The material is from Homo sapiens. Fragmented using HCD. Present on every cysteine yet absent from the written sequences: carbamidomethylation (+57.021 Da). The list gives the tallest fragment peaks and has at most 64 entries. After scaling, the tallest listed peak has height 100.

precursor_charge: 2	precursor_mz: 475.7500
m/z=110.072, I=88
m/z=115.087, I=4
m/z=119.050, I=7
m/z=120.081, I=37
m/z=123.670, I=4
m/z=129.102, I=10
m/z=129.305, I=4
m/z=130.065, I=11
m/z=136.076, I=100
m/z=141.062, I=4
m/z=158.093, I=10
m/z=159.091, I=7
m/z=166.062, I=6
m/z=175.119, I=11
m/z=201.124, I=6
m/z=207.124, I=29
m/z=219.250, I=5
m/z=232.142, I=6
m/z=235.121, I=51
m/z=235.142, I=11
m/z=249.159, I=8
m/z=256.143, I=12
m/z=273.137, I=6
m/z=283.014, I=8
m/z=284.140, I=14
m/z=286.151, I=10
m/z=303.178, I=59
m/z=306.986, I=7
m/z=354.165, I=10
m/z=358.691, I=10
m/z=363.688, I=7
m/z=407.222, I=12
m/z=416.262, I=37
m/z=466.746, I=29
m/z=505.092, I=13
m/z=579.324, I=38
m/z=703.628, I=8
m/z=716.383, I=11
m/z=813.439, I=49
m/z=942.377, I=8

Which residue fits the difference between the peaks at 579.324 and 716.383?
The distance between the peaks is 137.059, which fits the residue mass of histidine (H), 137.059.

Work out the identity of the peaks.
175.119: y1 +R, 232.142: y2 +G, 303.178: y3 +A, 416.262: y4 +L, 579.324: y5 +Y, 716.383: y6 +H, 358.691: y6++, 813.439: y7 +P, 407.222: y7++, 235.121: b2 +HP, 158.093: y1-NH3, 286.151: y3-NH3, 354.165: b3-H2O, 207.124: a2, 466.746: p-H2O++, 110.072: immonium H, 136.076: immonium Y

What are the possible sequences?
  HPHYLAGR - 0.99

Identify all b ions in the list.
b2.